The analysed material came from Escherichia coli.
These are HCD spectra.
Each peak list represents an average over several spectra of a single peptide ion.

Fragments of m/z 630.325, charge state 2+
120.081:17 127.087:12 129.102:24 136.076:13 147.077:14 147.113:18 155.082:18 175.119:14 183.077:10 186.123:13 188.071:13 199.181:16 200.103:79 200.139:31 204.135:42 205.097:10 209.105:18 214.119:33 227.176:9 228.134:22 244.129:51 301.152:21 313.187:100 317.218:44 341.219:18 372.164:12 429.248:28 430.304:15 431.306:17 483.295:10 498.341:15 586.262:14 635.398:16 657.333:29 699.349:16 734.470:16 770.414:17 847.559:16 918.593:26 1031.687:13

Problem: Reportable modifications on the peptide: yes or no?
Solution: No, nothing to report.

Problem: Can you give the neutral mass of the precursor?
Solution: Taking the proton mass 1.00728 off the m/z and then multiplying by 2 gives 1258.635 Da.

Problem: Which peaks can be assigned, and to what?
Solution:
m/z 244.129: y2
m/z 301.152: y3
m/z 209.105: b2
m/z 120.081: immonium F
m/z 699.349: b6
m/z 586.262: b5
m/z 147.077: y1
m/z 136.076: immonium Y
m/z 372.164: b3

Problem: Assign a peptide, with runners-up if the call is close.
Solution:
- AHYVDIIFGPQ (confident, 99%)

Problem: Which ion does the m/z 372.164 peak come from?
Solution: m/z 372.164 is identified as b3, representing the first 3 residues (AHY), charge 1+.

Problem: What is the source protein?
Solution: tRNA-2-methylthio-N(6)-dimethylallyladenosine synthase (miaB, P0AEI1), residues 96 to 106.